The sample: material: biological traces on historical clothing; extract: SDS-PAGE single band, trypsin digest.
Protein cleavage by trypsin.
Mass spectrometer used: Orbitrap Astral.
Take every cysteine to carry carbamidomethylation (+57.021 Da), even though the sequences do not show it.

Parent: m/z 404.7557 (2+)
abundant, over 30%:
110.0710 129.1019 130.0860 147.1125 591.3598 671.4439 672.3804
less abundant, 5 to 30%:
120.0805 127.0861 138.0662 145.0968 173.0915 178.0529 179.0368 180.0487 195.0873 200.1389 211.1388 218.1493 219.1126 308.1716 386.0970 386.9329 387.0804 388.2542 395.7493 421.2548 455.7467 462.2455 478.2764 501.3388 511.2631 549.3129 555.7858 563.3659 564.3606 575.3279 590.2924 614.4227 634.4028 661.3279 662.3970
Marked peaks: 110.0710: imm H; 129.1019: y1-H2O; 130.0860: y1-NH3; 147.1125: y1; 195.0873: b2; 308.1716: b3; 388.2542: y3; 395.7493: prec-H2O++; 421.2548: b4; 501.3388: y4; 549.3129: b5; 614.4227: y5; 634.4028: a6; 662.3970: b6; 671.4439: y6
Peptide: HGILQIK, tentative; HGILAGLK, speculative; HGLLIGAK, speculative
More than one peptide fits the precursor and some of the fragments.
Observed mass: 807.497 Da